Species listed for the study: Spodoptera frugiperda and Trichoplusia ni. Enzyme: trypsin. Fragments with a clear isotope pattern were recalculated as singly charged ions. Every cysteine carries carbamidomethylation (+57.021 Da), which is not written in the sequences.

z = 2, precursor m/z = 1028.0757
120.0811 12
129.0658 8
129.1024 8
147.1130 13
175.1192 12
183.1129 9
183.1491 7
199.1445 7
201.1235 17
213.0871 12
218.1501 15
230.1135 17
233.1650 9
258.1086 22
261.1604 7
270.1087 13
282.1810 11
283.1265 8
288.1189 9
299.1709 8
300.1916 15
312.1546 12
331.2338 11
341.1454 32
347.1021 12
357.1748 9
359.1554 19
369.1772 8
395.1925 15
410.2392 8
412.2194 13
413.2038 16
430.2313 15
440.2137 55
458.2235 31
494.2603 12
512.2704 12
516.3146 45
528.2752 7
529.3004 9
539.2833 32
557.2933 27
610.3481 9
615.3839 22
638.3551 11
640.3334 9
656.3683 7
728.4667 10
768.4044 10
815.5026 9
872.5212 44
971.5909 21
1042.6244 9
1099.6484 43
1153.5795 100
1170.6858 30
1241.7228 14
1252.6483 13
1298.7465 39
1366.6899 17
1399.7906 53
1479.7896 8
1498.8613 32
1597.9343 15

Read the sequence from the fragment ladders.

The precursor at m/z 1028.0757 with charge 2+ has a neutral mass of 2054.137 Da.

y ladder from the C-terminus, baseline water + proton = 19.018:
y1 147.1130: +128.0952 = K
y2 218.1501: +71.0371 = A
y3 331.2338: +113.0837 = L/I
y5 516.3146: +185.0808 = a gap that fits A + N, or G + Q (order open)
y6 615.3839: +99.0693 = V
y7 728.4667: +113.0828 = L/I
y8 815.5026: +87.0359 = S
y9 872.5212: +57.0186 = G
y10 971.5909: +99.0697 = V
y11 1042.6244: +71.0335 = A
y12 1099.6484: +57.0240 = G
y13 1170.6858: +71.0374 = A
y14 1241.7228: +71.0370 = A
y15 1298.7465: +57.0237 = G
y16 1399.7906: +101.0441 = T
y17 1498.8613: +99.0707 = V
y18 1597.9343: +99.0730 = V
What remains between the final y ion and the whole peptide (MH+)? 457.21 = an open gap

For the b series, read from the N-terminus and start from a proton (1.007):
b ion 129.0658: +128.0585 = a gap that fits Q, or A + G (order open)
b ion 258.1086: +129.0428 = E
b ion 359.1554: +101.0468 = T
b ion 458.2235: +99.0681 = V
b ion 557.2933: +99.0698 = V
b ion 656.3683: +99.0750 = V

So far the sequence reads {128.0585}ETVVVTGAAGAVGSLV{185.0808}LAK, with masses in place of the unread parts. Each L may be isoleucine.

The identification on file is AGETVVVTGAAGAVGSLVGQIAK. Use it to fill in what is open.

AG weighs 128.059, for the gap of 128.0585.
GQ weighs 185.080, for the gap of 185.0808.
The peptide's calculated mass is 2054.137 Da.

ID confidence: almost certain
Peak annotations:
* 129.0658 = b2+
* 129.1024 = y1-H2O+
* 147.1130 = y1+
* 199.1445 = internal VV
* 201.1235 = y2-NH3+
* 218.1501 = y2+
* 230.1135 = a3+
* 258.1086 = b3+
* 270.1087 = internal GET-H2O
* 282.1810 = internal TVV-H2O
* 288.1189 = internal GET
* 299.1709 = internal GQI
* 300.1916 = internal TVV
* 331.2338 = y3+
* 341.1454 = b4-H2O+
* 359.1554 = b4+
* 430.2313 = a5+
* 440.2137 = b5-H2O+
* 458.2235 = b5+
* 516.3146 = y5+
* 529.3004 = a6+
* 539.2833 = b6-H2O+
* 557.2933 = b6+
* 615.3839 = y6+
* 638.3551 = b7-H2O+
* 656.3683 = b7+
* 728.4667 = y7+
* 815.5026 = y8+
* 872.5212 = y9+
* 971.5909 = y10+
* 1042.6244 = y11+
* 1099.6484 = y12+
* 1170.6858 = y13+
* 1241.7228 = y14+
* 1298.7465 = y15+
* 1399.7906 = y16+
* 1498.8613 = y17+
* 1597.9343 = y18+